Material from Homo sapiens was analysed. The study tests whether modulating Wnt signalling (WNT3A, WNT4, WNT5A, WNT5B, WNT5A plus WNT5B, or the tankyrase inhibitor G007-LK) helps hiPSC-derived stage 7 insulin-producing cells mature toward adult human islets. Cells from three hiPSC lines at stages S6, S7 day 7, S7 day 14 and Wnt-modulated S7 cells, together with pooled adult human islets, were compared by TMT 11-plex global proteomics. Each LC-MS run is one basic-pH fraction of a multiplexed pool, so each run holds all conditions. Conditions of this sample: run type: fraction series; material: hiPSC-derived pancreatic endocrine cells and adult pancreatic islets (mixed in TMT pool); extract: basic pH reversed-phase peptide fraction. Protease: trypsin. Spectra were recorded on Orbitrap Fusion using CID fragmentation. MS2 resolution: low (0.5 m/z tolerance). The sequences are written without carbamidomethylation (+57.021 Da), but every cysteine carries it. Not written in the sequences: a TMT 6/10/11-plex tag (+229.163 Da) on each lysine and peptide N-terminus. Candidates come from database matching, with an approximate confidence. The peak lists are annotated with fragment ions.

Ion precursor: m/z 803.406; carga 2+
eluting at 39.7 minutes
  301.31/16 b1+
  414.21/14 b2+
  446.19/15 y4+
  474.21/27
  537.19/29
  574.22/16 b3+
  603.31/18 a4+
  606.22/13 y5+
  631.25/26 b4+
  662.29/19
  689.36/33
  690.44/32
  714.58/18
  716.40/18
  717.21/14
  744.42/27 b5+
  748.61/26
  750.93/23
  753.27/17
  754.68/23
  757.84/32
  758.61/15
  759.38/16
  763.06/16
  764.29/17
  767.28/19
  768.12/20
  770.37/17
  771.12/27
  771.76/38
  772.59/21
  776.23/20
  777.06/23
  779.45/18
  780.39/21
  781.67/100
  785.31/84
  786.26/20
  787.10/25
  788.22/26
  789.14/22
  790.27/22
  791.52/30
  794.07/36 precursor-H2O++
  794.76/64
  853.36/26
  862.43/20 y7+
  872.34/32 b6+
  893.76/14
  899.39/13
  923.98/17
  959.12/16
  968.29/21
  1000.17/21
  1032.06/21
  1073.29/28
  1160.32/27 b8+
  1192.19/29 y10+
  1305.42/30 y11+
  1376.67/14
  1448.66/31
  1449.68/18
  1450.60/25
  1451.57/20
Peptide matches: {"ALCGLQQCPSSR": 0.99}
Modified residues: only the fixed ones | Theoretical neutral mass: 1604.7966 Da | Cleavages seen: 8 of 11 | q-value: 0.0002 | Taxon: Homo sapiens | Precursor neutral mass: 1604.797 Da